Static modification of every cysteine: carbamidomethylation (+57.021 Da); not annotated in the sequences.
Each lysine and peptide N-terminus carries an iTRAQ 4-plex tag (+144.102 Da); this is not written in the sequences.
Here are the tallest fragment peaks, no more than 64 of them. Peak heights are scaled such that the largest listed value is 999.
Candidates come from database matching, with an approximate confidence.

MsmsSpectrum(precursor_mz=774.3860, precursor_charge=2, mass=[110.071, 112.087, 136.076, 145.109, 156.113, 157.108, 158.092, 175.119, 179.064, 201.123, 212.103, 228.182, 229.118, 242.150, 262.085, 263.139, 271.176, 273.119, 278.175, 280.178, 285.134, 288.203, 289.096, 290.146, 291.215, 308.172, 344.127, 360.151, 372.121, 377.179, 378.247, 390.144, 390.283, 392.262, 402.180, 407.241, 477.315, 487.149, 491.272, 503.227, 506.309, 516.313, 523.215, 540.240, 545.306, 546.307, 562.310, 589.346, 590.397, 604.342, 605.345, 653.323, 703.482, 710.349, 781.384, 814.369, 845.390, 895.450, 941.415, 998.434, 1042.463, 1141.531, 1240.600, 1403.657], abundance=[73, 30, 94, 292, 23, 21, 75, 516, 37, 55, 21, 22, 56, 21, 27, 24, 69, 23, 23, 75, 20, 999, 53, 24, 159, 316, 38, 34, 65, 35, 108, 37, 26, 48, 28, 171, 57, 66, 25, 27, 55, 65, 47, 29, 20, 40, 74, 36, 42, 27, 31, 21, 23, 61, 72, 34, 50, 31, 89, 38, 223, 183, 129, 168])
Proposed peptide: YVVTCAGLYSDR
Posterior probability: 99%
Intensity explained: 53%
Bonds covered: 11 of 11
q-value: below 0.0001
Protein match: L-2-hydroxyglutarate dehydrogenase, mitochondrial (L2hgdh, Q91YP0)
Location: 255-266
Organism: Mus musculus
Observed mass: 1546.757 Da
Residues whose order the peaks leave open: none
Assignments: 112.087 is immonium R-NH3, 136.076 is immonium Y, 145.109 is intact tag, 157.108 is y(1)-H2O, 158.092 is y(1)-NH3, 175.119 is y(1), 201.123 is int. VT, 242.150 is int. AGL, 262.085 is int. TC, 273.119 is y(2)-NH3, 280.178 is a(1), 289.096 is int. CAG, 290.146 is y(2), 308.172 is b(1), 360.151 is y(3)-NH3, 377.179 is y(3), 390.144 is int. TCAG, 402.180 is int. CAGL, 407.241 is b(2), 506.309 is b(3), 523.215 is y(4)-NH3, 540.240 is y(4), 589.346 is b(4)-H2O, 653.323 is y(5), 710.349 is y(6), 781.384 is y(7), 895.450 is b(7), 941.415 is y(8), 1042.463 is y(9), 1141.531 is y(10), 1240.600 is y(11)

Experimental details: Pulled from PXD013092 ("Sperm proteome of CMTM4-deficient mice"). This one is from Mus musculus. Enzyme used for proteolysis: trypsin. The instrument was Q Exactive.